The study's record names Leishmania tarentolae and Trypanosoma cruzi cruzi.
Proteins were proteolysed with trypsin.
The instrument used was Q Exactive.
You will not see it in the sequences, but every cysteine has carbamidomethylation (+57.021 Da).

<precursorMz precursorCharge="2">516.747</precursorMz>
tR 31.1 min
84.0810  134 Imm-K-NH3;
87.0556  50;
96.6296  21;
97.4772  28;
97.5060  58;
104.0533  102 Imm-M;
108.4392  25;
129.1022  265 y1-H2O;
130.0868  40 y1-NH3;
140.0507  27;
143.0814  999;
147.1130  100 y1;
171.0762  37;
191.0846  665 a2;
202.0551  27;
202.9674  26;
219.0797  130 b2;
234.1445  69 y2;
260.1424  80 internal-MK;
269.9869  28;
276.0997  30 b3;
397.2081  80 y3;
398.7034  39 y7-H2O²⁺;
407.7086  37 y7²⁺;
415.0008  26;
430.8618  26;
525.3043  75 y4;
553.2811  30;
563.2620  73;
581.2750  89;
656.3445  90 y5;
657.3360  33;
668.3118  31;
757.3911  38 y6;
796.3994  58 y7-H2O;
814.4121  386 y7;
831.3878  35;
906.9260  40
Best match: SMGTMKYSK
Posterior probability: 99%
Modifications: none
Matched intensity: 59%
Order taken from the database: S1-M2